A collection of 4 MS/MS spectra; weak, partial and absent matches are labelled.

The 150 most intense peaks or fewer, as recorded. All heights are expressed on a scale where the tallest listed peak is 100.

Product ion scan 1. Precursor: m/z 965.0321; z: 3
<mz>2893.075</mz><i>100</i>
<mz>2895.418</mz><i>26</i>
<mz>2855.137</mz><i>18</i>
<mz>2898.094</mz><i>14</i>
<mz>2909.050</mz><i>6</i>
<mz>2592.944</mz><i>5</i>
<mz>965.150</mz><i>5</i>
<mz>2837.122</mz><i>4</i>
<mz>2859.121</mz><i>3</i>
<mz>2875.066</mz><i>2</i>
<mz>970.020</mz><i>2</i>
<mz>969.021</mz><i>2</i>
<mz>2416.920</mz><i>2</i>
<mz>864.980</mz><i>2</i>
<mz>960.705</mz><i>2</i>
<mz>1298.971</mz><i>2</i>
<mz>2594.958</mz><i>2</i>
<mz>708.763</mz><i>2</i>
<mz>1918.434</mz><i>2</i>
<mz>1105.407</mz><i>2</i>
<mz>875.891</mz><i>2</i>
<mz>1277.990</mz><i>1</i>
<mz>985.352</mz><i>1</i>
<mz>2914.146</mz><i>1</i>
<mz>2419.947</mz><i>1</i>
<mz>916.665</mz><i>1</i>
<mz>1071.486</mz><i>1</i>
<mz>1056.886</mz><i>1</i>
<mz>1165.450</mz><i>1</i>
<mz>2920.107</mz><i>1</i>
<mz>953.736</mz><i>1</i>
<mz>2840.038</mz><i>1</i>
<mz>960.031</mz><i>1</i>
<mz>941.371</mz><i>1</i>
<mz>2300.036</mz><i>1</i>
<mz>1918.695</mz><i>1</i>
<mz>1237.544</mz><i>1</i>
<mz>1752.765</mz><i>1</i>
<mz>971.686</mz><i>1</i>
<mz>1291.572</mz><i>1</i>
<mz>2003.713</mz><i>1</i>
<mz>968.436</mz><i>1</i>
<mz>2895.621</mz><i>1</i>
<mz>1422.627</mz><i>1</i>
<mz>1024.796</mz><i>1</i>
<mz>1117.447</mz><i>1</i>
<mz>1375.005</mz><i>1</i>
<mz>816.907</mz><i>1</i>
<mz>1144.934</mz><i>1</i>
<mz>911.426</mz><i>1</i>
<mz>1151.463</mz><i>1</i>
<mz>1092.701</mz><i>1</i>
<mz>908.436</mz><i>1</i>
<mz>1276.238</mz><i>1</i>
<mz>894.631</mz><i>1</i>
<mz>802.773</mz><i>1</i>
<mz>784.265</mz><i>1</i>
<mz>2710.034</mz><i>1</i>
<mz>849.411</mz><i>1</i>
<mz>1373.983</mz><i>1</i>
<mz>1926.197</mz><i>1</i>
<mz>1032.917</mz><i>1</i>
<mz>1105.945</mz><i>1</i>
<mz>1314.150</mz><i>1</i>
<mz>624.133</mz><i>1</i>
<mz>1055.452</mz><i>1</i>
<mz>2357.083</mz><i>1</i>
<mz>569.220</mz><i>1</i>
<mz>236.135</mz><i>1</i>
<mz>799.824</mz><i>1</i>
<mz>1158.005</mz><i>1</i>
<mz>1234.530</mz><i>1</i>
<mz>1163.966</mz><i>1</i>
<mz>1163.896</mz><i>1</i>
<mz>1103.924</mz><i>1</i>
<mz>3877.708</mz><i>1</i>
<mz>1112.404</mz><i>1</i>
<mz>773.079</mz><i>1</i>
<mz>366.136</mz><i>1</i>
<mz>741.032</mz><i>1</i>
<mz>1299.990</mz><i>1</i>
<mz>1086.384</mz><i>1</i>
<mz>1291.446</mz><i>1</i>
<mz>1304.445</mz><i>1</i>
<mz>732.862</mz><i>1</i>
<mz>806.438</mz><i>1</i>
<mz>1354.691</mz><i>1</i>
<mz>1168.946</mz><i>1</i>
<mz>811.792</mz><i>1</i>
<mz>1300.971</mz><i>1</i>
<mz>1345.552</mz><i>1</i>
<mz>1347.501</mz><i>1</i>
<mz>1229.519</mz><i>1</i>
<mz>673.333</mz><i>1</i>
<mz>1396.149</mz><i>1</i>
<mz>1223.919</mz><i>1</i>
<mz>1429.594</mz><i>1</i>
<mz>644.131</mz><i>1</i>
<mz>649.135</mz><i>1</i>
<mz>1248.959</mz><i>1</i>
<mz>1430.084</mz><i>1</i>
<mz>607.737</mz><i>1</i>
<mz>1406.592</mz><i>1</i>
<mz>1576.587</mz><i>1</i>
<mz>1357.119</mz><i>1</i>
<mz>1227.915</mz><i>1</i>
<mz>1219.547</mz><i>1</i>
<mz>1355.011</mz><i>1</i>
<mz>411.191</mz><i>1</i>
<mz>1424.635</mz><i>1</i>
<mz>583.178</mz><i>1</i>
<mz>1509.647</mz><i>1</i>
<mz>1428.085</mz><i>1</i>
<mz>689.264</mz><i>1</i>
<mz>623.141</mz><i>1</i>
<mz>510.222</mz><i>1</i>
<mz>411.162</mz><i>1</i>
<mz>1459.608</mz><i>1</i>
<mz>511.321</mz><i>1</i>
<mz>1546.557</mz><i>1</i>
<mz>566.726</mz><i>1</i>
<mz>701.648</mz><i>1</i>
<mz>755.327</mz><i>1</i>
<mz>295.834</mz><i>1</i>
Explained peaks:
1071.486 y9
1234.530 y10 +Y
1291.572 y11 +G
1422.627 y12 +M
1509.647 y13 +S
755.327 y13^2
875.891 y16^2 +PGS
1103.924 y19^2 +E[Cation:K]EC[Carbamidomethyl]
2592.944 y22 +PC[Carbamidomethyl]E
864.980 y22^3
1163.896 b21^2
1227.915 b22^2 +Q
1373.983 b24^2 +YE
1300.971 b23-NH3^2
2893.075 precursor
Assignment: GKDPC[Carbamidomethyl]EEEC[Carbamidomethyl]PGSSMGYMSQSAQYEK, carrying a potassium ion in place of a proton (+37.956 Da) at an undetermined site
Confidence in the match: 40%
Alternative assignments: other 60%
Precursor neutral mass: 2892.074 Da

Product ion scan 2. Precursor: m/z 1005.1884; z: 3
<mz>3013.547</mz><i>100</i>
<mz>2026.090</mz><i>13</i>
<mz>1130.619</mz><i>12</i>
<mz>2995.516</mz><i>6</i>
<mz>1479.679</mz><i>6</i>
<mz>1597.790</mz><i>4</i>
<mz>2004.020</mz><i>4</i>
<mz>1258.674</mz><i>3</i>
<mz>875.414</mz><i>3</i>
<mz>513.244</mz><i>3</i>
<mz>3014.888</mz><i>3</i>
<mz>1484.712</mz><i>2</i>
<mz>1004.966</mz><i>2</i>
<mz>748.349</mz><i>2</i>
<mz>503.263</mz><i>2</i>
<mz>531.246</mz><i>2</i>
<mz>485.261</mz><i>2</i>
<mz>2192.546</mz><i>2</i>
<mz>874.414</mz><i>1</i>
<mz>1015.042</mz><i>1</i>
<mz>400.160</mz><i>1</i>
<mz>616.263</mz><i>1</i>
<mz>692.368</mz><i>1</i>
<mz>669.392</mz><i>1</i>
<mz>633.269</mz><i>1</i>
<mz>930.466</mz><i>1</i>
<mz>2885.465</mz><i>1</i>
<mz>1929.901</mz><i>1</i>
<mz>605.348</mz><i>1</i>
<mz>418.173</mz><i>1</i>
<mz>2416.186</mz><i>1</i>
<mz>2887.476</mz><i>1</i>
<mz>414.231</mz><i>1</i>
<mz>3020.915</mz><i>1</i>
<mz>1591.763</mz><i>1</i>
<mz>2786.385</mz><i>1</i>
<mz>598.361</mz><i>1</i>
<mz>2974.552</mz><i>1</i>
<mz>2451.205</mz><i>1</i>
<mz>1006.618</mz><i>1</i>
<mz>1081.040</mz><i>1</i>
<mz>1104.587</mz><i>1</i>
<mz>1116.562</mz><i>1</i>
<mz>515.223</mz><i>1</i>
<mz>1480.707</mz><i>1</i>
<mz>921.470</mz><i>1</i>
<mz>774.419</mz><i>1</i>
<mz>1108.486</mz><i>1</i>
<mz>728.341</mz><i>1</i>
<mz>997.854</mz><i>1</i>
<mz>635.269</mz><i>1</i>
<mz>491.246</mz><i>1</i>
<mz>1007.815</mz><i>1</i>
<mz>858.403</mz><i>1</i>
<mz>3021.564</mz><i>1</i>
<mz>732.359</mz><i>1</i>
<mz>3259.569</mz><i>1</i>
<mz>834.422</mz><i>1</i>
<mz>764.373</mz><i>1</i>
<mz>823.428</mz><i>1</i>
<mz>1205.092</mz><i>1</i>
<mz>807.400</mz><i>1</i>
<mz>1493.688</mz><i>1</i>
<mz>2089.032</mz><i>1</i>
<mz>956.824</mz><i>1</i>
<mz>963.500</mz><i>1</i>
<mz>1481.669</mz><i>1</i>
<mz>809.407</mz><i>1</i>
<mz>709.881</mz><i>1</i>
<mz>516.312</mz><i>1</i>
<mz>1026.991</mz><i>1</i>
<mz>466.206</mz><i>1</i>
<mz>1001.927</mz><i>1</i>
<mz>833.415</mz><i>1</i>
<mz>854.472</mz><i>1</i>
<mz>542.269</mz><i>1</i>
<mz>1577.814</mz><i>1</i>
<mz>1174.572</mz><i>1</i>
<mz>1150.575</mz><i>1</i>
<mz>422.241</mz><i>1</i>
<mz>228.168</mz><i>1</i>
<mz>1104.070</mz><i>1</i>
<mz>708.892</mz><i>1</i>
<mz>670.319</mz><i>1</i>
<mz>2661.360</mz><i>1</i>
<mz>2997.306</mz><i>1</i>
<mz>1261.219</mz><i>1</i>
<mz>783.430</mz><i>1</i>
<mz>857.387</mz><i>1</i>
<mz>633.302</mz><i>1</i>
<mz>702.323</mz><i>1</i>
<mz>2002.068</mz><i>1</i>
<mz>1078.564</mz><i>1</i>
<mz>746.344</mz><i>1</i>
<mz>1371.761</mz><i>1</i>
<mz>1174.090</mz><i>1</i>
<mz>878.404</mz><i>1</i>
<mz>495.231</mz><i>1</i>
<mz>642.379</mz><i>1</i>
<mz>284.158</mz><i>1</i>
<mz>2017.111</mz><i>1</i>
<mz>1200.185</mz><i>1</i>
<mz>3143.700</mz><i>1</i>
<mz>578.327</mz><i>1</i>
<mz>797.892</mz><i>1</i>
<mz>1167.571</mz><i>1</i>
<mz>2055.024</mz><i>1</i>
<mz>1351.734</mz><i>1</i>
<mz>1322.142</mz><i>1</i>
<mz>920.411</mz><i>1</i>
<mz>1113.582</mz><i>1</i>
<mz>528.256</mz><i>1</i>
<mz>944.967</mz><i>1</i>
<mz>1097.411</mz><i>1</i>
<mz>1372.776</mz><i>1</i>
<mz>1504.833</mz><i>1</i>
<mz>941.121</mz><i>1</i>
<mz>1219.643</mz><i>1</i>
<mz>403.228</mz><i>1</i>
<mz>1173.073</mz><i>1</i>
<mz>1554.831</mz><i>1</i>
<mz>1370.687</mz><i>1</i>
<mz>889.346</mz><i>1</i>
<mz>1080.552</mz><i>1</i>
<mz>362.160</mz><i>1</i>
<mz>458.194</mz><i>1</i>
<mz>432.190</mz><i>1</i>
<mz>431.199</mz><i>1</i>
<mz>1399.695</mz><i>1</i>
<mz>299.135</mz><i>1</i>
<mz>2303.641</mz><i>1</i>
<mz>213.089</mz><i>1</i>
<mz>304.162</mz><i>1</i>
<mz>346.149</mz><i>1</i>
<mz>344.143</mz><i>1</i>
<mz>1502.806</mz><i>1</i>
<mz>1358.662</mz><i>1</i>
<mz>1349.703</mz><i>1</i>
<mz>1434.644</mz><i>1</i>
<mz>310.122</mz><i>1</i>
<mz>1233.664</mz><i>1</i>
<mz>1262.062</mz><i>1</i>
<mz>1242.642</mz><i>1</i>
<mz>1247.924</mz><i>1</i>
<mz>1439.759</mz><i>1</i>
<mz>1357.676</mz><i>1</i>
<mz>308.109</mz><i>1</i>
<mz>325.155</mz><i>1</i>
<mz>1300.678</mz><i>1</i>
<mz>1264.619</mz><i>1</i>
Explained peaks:
605.348 y5
807.400 y7 +SD
1078.564 y10 +SAL
708.892 y14^2
2089.032 y20
1080.552 y21^2 +A
1173.073 y23^2 +NA
2416.186 y24 +A
1300.678 y26^2 +AL
2786.385 y28 +AD
2885.465 y29 +V
228.168 b2 +KV
414.231 b4 +AD
598.361 b6 +AL
669.392 b7 +A
783.430 b8 +N
854.472 b9 +A
1484.712 b15
1597.790 b16 +L
1104.070 b23^2
1205.092 b25^2 +SD
3013.547 precursor
Assignment: KVADALANAAGHLDDLPGALSALSDLHAHK, carrying a sodium ion in place of a proton (+21.982 Da) at an undetermined site
Confidence in the match: 40%
Alternative assignments: other 60%
Precursor neutral mass: 3012.543 Da

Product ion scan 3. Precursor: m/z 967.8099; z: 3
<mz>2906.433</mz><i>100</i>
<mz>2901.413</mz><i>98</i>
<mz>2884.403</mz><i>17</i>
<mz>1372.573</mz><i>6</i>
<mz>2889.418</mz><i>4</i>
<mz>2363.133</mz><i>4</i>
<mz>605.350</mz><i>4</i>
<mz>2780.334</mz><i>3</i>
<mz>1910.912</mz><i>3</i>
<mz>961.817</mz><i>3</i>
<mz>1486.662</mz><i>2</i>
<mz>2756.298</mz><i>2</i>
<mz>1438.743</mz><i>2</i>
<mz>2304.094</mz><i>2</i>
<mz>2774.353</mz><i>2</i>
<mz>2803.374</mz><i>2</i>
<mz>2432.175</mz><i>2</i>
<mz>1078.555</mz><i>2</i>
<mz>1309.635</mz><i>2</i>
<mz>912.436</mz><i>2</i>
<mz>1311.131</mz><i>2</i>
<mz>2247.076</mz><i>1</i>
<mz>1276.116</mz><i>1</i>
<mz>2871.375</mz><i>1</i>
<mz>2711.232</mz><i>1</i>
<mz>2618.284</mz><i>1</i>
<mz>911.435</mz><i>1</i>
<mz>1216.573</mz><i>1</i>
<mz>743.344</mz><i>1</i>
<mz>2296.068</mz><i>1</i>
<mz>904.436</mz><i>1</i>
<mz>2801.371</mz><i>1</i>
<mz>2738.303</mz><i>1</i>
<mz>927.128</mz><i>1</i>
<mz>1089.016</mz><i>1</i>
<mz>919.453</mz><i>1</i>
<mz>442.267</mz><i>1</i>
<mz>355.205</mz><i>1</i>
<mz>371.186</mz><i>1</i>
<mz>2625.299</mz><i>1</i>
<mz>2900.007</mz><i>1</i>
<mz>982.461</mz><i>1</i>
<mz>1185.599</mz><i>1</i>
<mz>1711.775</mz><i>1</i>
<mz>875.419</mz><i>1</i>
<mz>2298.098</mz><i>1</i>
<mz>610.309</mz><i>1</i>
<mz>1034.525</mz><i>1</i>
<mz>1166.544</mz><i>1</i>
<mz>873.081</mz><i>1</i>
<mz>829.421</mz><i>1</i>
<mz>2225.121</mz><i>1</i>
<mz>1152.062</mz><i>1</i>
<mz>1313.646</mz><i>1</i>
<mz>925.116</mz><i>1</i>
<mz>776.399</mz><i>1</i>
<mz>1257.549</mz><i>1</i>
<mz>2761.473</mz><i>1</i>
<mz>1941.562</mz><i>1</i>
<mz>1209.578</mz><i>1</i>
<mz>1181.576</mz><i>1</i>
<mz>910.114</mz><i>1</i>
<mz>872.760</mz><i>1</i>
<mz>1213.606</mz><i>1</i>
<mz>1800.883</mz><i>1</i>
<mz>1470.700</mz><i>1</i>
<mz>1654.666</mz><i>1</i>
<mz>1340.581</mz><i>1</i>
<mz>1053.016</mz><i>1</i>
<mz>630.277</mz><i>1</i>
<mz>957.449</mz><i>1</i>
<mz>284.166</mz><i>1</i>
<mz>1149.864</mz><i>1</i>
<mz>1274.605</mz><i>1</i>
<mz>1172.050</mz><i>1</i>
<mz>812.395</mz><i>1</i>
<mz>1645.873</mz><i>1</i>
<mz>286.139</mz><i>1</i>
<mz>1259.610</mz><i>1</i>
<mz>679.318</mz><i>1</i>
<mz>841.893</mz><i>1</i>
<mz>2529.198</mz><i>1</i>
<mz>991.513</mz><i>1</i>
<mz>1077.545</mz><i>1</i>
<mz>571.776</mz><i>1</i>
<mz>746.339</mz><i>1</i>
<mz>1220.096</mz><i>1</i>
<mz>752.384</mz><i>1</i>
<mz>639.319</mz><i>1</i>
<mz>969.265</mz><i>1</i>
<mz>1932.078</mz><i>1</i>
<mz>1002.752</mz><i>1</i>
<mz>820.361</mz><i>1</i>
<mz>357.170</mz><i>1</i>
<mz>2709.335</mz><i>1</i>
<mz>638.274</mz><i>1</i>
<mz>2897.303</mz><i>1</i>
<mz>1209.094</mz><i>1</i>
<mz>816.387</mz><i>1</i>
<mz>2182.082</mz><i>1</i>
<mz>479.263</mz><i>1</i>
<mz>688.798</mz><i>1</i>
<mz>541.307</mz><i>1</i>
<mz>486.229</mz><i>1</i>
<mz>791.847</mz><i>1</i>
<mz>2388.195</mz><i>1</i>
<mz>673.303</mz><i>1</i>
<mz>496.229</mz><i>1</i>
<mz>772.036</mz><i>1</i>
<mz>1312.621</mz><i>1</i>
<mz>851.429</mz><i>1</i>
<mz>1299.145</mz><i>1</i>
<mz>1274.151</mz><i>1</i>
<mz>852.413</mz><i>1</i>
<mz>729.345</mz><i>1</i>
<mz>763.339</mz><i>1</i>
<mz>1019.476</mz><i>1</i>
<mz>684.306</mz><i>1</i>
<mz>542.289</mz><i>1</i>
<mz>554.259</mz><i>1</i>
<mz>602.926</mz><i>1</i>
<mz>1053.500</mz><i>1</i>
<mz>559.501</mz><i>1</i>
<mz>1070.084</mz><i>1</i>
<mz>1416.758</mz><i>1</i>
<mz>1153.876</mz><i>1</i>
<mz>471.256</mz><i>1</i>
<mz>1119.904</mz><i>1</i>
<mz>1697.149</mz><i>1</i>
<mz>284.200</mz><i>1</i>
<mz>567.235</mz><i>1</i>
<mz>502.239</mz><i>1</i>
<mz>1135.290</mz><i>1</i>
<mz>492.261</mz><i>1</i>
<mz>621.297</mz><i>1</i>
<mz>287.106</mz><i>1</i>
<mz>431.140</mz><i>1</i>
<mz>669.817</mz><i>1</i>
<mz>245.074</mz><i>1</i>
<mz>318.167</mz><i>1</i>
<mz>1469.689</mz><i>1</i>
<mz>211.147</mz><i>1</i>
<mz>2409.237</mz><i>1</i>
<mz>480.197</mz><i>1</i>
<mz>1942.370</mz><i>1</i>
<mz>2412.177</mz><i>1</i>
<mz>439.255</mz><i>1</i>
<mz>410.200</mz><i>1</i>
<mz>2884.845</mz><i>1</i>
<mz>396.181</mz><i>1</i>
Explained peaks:
355.205 y3 +AHK
492.261 y4 +H
605.350 y5 +L
1078.555 y10
1416.758 y14
1053.016 y20^2
2247.076 y22 +AA
2432.175 y24 +AN
1216.573 y24^2
286.139 b3 +VAD
357.170 b4 +A
541.307 b6 +LA
991.513 b11
610.309 b13^2 +LD
1372.573 b14 +D[Cation:Ca]
743.344 b15^2 +L
791.847 b16^2 +P
820.361 b17^2 +G
912.436 b19^2 +AL
1910.912 b20 +S
2182.082 b23 +ALS
2618.284 b27
1309.635 b27^2
1172.050 y23-H2O^2
982.461 b21-H2O^2
2529.198 b26-H2O
2738.303 b28-NH3
961.817 precursor-H2O^3
2901.413 precursor
Assignment: VADALANAAGHLDDLPGALSALSDLHAHK plus a calcium ion in place of two protons (+37.947 Da), site not determined
Confidence in the match: 40%
Alternative assignments: other 60%
Precursor neutral mass: 2900.408 Da

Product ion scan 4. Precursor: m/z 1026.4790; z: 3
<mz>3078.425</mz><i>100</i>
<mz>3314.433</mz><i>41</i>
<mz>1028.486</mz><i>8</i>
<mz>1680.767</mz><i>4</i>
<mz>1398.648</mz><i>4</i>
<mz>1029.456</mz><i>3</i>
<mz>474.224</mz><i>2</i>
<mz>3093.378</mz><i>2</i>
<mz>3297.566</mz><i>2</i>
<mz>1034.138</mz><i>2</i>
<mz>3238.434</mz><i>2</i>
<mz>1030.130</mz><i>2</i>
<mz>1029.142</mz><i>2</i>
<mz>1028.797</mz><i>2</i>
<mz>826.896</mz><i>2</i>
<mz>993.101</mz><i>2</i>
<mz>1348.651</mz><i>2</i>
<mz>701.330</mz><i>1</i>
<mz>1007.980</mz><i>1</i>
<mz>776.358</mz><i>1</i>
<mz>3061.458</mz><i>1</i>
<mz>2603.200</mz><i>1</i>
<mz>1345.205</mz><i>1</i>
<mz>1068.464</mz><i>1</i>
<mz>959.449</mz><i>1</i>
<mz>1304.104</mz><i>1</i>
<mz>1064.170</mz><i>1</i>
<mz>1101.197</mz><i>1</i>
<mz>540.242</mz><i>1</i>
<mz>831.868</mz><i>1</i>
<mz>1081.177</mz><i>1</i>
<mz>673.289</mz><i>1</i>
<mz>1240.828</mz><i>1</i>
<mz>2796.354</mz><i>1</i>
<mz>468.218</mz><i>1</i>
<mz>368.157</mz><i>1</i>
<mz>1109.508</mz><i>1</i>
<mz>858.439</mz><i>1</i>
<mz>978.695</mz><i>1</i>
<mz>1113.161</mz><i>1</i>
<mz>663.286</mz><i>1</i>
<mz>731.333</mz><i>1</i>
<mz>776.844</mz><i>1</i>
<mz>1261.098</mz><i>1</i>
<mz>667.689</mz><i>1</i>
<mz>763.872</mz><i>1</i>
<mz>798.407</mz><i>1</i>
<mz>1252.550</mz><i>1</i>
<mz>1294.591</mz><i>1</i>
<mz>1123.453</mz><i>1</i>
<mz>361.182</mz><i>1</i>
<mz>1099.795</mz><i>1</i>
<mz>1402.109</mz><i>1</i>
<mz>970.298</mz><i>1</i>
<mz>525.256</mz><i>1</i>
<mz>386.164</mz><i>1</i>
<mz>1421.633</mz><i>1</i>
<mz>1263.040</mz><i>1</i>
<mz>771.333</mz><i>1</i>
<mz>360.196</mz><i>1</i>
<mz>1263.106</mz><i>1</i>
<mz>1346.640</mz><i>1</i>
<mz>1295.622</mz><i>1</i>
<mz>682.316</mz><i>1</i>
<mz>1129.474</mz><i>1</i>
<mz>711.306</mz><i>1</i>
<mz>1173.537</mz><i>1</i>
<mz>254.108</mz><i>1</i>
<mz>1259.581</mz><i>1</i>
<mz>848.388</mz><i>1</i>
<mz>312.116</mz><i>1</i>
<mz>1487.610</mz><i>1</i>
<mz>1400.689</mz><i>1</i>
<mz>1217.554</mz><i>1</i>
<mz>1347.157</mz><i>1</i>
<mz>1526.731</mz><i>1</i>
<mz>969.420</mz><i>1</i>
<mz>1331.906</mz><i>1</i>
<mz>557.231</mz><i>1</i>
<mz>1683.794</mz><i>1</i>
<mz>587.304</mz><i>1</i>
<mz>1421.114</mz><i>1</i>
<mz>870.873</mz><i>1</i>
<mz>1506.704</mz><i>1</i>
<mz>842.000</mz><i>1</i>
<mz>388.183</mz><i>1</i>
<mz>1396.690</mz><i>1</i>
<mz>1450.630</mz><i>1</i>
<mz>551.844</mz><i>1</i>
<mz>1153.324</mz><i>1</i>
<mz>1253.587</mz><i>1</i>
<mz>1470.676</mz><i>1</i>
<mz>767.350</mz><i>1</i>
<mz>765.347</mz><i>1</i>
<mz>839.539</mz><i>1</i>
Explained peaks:
361.182 y3 +GER
474.224 y4 +P[Oxidation]
587.304 y5 +L
798.407 y8 +PGG
1398.648 y16
1526.731 y18 +GA
540.242 b7
776.358 b18^2
1068.464 b26^2
1217.554 b30^2
767.350 b18-H2O^2
831.868 b20-NH3^2
Assignment: GPSGAP[Oxidation]GP[Oxidation]DGNKGEAGAVGAP[Oxidation]GSAGASGPGGLP[Oxidation]GER
Confidence in the match: 15%
Alternative assignments: GP[Oxidation]SGAP[Oxidation]GPDGNKGEAGAVGAP[Oxidation]GSAGASGPGGLP[Oxidation]GER 10%; GPSGAP[Oxidation]GP[Oxidation]DGNKGEAGAVGAPGSAGASGP[Oxidation]GGLP[Oxidation]GER 5%; other 70%
These differ only in where the modification sits.
Precursor neutral mass: 3076.415 Da

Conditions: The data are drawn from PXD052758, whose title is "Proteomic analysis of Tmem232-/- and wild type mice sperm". The analysed material came from Mus musculus. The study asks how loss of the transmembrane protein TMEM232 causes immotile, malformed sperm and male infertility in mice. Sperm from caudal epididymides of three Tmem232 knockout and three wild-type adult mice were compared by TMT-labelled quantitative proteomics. The sample was digested using trypsin. Mass spectrometer used: timsTOF Pro. These are deconvoluted peaks, so an ion of higher charge, the precursor included, can appear at its 1+ m/z.